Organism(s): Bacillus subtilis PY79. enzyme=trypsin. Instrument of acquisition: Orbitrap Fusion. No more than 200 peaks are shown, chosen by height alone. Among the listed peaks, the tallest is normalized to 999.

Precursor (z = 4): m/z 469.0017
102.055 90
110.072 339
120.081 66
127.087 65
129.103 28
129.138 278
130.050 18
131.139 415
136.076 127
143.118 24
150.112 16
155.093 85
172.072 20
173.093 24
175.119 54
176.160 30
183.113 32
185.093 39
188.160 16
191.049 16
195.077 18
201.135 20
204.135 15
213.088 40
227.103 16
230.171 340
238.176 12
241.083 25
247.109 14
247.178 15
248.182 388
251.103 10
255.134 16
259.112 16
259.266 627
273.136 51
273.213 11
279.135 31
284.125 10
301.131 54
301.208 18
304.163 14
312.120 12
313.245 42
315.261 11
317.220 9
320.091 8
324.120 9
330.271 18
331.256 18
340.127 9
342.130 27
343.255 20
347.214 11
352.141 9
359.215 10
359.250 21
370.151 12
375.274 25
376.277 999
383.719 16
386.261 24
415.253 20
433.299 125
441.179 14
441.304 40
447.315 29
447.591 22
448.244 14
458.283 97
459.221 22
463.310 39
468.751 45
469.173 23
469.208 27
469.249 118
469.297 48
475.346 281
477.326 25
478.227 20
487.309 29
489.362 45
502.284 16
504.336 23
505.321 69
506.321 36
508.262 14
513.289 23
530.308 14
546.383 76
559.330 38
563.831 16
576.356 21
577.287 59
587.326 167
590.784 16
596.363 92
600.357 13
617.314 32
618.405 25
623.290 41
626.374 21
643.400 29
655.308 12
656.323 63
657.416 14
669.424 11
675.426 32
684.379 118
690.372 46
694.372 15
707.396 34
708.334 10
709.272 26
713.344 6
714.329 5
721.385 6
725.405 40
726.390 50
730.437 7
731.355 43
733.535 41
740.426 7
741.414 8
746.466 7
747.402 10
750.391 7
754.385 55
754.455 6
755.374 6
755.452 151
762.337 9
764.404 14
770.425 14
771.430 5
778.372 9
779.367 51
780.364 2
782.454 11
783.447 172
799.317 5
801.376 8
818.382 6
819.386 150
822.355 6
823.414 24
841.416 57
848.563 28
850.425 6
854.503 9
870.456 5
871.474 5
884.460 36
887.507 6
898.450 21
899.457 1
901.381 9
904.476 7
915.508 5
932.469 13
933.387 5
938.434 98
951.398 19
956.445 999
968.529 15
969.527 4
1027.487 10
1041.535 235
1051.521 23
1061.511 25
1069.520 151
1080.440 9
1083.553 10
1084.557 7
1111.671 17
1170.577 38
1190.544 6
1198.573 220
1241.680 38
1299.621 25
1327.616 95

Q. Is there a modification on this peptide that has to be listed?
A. Yes, specifically a TMT 6/10/11-plex tag on the N-terminus and a TMT 6/10/11-plex tag on K12.

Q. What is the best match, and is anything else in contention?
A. (+229.16)-HYSHSDIEEAVK(+229.16)
Estimated confidence: near certain

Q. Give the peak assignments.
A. imm E at 102.055 | imm H at 110.072 | reporter at 129.138 | reporter at 131.139 | imm Y at 136.076 | whole tag at 230.171 | y2^2 at 238.176 | int(YS) at 251.103 | int(HSD) at 340.127 | y1-NH3 at 359.250 | y1 at 376.277 | y2 at 475.346 | y3 at 546.383 | b8-H2O^2 at 590.784 | b9-H2O^2 at 655.308 | y4-H2O at 657.416 | y4 at 675.426 | a4 at 726.390 | b4 at 754.385 | b5-H2O at 823.414 | b5 at 841.416 | b6-H2O at 938.434 | b6 at 956.445 | a7 at 1041.535 | b7-H2O at 1051.521 | b7 at 1069.520 | a8 at 1170.577 | b8 at 1198.573 | a9 at 1299.621 | b9 at 1327.616

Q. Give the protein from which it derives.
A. Spore coat protein G (cotG, P39801), residues 3 to 14.

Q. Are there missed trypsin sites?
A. No site was missed.